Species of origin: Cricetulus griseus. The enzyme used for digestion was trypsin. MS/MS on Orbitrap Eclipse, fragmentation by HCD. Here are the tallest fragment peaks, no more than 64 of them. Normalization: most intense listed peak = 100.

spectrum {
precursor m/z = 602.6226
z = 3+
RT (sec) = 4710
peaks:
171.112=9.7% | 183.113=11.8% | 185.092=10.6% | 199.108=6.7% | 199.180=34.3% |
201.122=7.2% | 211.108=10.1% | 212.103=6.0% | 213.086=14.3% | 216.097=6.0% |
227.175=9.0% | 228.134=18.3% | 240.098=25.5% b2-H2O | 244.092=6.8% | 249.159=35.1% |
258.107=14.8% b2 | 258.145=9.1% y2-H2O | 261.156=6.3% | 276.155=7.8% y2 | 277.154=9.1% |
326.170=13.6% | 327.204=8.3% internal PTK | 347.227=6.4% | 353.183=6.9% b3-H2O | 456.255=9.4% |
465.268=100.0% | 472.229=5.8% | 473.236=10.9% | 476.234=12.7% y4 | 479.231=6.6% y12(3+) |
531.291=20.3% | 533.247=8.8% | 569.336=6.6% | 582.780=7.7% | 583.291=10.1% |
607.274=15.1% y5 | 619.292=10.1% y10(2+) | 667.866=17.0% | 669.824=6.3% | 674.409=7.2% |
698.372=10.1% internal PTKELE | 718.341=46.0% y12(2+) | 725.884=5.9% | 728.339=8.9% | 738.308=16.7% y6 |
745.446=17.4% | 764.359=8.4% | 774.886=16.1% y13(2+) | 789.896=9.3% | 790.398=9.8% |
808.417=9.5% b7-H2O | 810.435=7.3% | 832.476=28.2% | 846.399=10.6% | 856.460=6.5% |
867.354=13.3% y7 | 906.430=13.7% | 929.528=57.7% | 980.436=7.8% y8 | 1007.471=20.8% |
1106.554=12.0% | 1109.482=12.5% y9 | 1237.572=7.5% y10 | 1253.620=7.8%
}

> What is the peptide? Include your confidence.
EQLPTKELEMMAEEK (very strong)
Further peaks fit a co-eluting peptide: LYPSAVLDTVK, 2+, precursor 603.34. Ions: 277.154 b2 | 347.227 y3 | 674.409 y6 | 745.446 y7 | 832.476 y8 | 929.528 y9